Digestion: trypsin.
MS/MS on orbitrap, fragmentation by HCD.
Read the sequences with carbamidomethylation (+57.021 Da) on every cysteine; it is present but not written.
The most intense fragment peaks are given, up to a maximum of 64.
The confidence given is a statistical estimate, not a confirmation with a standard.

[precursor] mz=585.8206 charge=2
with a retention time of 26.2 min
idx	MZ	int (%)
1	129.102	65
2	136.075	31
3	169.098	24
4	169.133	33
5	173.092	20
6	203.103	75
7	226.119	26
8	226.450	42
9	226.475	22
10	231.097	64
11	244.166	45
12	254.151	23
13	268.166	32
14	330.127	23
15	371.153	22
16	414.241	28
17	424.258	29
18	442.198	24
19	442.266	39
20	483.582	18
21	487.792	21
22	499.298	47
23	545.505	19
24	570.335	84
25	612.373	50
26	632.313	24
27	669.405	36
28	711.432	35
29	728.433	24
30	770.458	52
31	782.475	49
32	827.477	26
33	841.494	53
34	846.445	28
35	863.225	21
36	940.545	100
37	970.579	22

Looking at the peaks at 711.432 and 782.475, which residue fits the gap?
The spacing of 71.043 matches alanine (A), whose residue mass is 71.037.

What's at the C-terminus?
It is lysine (K).

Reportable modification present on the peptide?
None.

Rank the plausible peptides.
TESAAVGLPTPK
Probability correct: 99%
Other candidates: -

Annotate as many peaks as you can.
[(129.102, "y1-H2O"), (203.103, "a2"), (231.097, "b2"), (244.166, "y2"), (268.166, "internal GLP"), (371.153, "b4-H2O"), (424.258, "y4-H2O"), (442.198, "b5-H2O"), (442.266, "y4"), (612.373, "y6"), (711.432, "y7"), (782.475, "y8"), (940.545, "y10")]